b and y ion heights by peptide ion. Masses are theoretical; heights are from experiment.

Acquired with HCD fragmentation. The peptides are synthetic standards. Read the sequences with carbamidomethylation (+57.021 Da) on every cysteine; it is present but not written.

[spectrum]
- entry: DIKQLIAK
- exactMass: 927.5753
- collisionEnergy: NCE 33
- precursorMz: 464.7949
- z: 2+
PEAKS
147.113:91 [y1]
218.150:71 [y2]
229.118:15 [b2]
331.234:22 [y3]
350.739:45 [y6(2+)]
357.213:8 [b3]
407.281:52 [y7(2+)]
444.318:29 [y4]
485.272:28 [b4]
572.377:58 [y5]
598.356:33 [b5]
700.472:100 [y6]
711.440:9 [b6]

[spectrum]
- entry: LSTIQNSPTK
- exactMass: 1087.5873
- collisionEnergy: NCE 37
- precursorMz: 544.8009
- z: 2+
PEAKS
147.113:23 [y1]
201.123:33 [b2]
248.160:14 [y2]
302.171:7 [b3]
345.213:100 [y3]
394.219:9 [y7(2+)]
432.245:52 [y4]
546.288:60 [y5]
674.347:96 [y6]
744.389:2 [b7]
787.431:65 [y7]
888.479:52 [y8]
975.511:72 [y9]

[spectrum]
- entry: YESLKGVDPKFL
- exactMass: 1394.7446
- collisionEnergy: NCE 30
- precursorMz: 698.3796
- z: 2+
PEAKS
279.170:31 [y2]
293.113:21 [b2]
380.145:19 [b3]
407.265:7 [y3]
493.229:4 [b4]
504.318:73 [y4]
552.327:6 [y10(2+)]
559.298:5 [b10(2+)]
619.345:7 [y5]
621.324:5 [b5]
632.832:24 [b11(2+)]
678.346:5 [b6]
775.435:10 [y7]
777.414:14 [b7]
892.441:100 [b8]
903.530:8 [y8]
1103.646:7 [y10]
1117.589:10 [b10]

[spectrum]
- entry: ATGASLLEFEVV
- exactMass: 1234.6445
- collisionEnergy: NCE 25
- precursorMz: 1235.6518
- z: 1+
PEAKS
501.267:48 [b6]
614.351:59 [b7]
743.393:68 [b8]
890.462:87 [b9]
1019.504:93 [b10]
1118.573:100 [b11]

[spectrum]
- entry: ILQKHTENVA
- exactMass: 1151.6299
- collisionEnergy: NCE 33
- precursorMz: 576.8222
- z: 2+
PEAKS
189.123:19 [y2]
227.175:60 [b2]
355.234:13 [b3]
361.221:8 [b6(2+)]
425.743:25 [b7(2+)]
482.764:100 [b8(2+)]
520.280:16 [y9(2+)]
532.298:42 [b9(2+)]
670.315:19 [y6]
721.436:12 [b6]
798.410:25 [y7]
850.478:27 [b7]
926.469:42 [y8]
964.521:56 [b8]
1039.553:17 [y9]

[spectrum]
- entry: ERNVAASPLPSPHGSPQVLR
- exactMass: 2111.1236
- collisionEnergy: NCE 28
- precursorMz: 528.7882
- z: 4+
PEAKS
175.119:2 [y1]
285.653:4 [b5(2+)]
286.151:1 [b2]
306.695:2 [y5(2+)]
321.172:2 [b6(2+)]
364.688:4 [b7(2+)]
392.216:6 [y11(3+)]
400.194:5 [b3]
413.214:4 [b8(2+)]
447.251:7 [y8(2+)]
462.261:10 [y13(3+)]
491.272:2 [y14(3+)]
495.778:32 [y9(2+)]
499.262:14 [b4]
539.294:5 [y10(2+)]
570.299:16 [b5]
587.820:100 [y11(2+)]
612.383:6 [y5]
641.337:29 [b6]
644.362:13 [y12(2+)]
692.888:42 [y13(2+)]
699.415:2 [y6]
728.369:27 [b7]
736.404:13 [y14(2+)]
756.436:12 [y7]
771.923:7 [y15(2+)]
893.495:5 [y8]
938.505:1 [b9]
990.548:7 [y9]
1077.580:2 [y10]
1174.633:5 [y11]

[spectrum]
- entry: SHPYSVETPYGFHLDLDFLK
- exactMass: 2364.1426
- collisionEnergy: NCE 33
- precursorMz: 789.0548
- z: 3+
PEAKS
147.113:9 [y1]
225.098:100 [b2]
260.197:6 [y2]
322.151:2 [b3]
407.265:8 [y3]
485.214:2 [b4]
500.777:3 [y8(2+)]
522.292:2 [y4]
572.246:1 [b5]
602.822:2 [y10(2+)]
635.376:4 [y5]
684.353:1 [y11(2+)]
732.880:9 [y12(2+)]
750.403:5 [y6]
783.404:4 [y13(2+)]
800.357:3 [b7]
847.925:2 [y14(2+)]
863.487:7 [y7]
897.459:1 [y15(2+)]
901.405:3 [b8]
940.975:6 [y16(2+)]
979.950:1 [b17(2+)]
1000.546:7 [y8]
1022.507:2 [y17(2+)]
1071.033:8 [y18(2+)]
1147.615:2 [y9]
1204.636:5 [y10]
1367.699:2 [y11]
1464.752:15 [y12]
1565.800:3 [y13]
1694.842:1 [y14]

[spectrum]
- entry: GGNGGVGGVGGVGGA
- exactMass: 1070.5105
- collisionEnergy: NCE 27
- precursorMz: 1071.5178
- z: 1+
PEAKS
204.098:6 [y3]
229.093:4 [b3]
303.166:9 [y4]
343.136:7 [b5]
360.188:6 [y5]
417.209:33 [y6]
442.204:12 [b6]
499.226:6 [b7]
516.278:19 [y7]
556.247:14 [b8]
573.299:31 [y8]
630.321:100 [y9]
655.316:44 [b9]
712.337:17 [b10]
729.389:16 [y10]
769.359:24 [b11]
786.410:13 [y11]
843.432:20 [y12]
868.427:49 [b12]
925.449:14 [b13]
957.475:6 [y13]
982.470:9 [b14]

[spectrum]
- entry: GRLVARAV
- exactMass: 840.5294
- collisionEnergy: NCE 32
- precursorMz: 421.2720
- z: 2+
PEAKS
118.086:17 [y1]
189.123:21 [y2]
214.130:25 [b2]
327.214:62 [b3]
362.732:8 [b7(2+)]
416.262:58 [y4]
426.282:29 [b4]
497.319:25 [b5]
515.330:75 [y5]
628.414:100 [y6]